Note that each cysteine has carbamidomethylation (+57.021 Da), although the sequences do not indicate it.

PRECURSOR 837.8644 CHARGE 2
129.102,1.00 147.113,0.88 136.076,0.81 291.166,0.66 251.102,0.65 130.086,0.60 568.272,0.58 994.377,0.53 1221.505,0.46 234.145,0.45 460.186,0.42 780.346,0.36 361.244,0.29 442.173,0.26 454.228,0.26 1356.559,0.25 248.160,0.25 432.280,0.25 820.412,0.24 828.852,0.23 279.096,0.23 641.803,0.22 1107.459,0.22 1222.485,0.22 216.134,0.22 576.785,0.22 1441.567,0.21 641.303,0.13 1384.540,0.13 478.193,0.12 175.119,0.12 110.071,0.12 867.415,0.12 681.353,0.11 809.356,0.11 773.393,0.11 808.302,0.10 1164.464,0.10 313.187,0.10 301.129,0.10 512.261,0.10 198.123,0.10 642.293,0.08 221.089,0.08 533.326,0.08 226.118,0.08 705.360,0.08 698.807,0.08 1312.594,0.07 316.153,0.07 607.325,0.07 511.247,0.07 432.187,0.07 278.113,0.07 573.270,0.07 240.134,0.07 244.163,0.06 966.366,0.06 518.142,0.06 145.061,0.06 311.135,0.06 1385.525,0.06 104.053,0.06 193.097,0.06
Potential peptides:
1. DYDEERGEIGGYGSK - 99%
Calculated mass: 1673.7169 Da; Explained intensity: 71%; Bonds covered: 13 of 14; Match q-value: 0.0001; Source protein: Histone acetyltransferase type B subunit 2 (hat-2, Q7S7N3); Residues: 106-120; Protein's organism: Neurospora crassa
Annotated peaks:
147.113  y1 +K
234.145  y2 +S
291.166  y3 +G
454.228  y4 +Y
511.247  y5 +G
568.272  y6 +G
681.353  y7 +I
867.415  y9 +GE
512.261  y10(2+) +R
576.785  y11(2+) +E
641.303  y12(2+) +E
698.807  y13(2+) +D
780.346  y14(2+) +Y
279.096  b2 +DY
808.302  b6
994.377  b8 +GE
1107.459  b9 +I
1164.464  b10 +G
1221.505  b11 +G
1384.540  b12 +Y
1441.567  b13 +G
129.102  y1-H2O
130.086  y1-NH3
216.134  y2-H2O
251.102  a2
1356.559  a12
828.852  parent-H2O(2+)
145.061  internal-GS
193.097  internal-GY-CO
221.089  internal-GY
278.113  internal-GGY
136.076  Imm-Y

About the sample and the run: Sample: Neurospora crassa. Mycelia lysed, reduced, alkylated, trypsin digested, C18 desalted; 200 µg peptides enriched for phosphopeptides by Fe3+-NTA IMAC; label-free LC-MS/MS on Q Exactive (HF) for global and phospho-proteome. Experimental condition: strain: FGSC 2489; genotype: wild type; medium: Vogel's salts, pre-grown on 2% sucrose; treatment: glucomannodextrins; dose: 2 mM; time: 2 minute. The protease here was trypsin.